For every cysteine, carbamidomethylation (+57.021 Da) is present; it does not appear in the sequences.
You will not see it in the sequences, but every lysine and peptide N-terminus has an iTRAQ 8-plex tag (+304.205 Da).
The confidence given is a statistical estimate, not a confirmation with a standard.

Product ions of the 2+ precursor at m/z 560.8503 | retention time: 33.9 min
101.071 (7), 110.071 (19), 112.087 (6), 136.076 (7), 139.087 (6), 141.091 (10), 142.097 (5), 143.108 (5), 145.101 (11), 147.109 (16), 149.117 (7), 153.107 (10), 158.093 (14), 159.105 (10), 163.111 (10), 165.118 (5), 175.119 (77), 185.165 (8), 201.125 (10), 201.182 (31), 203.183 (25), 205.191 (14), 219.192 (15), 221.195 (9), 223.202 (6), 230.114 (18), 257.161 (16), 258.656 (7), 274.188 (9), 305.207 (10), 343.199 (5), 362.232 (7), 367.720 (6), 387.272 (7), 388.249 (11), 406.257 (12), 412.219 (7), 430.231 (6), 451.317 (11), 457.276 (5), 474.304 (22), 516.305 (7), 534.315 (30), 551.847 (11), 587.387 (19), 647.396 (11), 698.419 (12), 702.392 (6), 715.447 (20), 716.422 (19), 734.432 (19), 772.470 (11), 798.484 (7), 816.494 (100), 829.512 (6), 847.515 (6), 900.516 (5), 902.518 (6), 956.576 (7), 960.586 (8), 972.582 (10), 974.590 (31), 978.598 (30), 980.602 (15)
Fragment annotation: 175.119: y1+; 274.188: y2+; 387.272: y3+; 474.304: y4+; 587.387: y5+; 715.447: y6+; 406.257: b1+; 534.315: b2+; 647.396: b3+; 734.432: b4+; 847.515: b5+; 158.093: y1-NH3+; 257.161: y2-NH3+; 457.276: y4-NH3+; 698.419: y6-NH3+; 516.305: b2-H2O+; 716.422: b4-H2O+; 829.512: b5-H2O+; 551.847: precursor-H2O++; 101.071: immonium Q; 112.087: immonium R-NH3
Candidate peptides:
- TQISLVR (prob. 0.99)
PTMs: only the fixed ones | Monoisotopic mass: 1119.6919 Da | Error: -5.2 ppm | Intensity explained: 37% | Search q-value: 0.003 | Protein: DNA-directed RNA polymerase subunit beta (POLR2B, A0A8C2P896) | Location: 1193-1199 | Species: Capra hircus | Precursor neutral mass: 1119.686 Da | Residues whose order the peaks leave open: none

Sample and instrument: The biological material was derived from Capra hircus. Digested with trypsin. The instrument used was Q Exactive HF.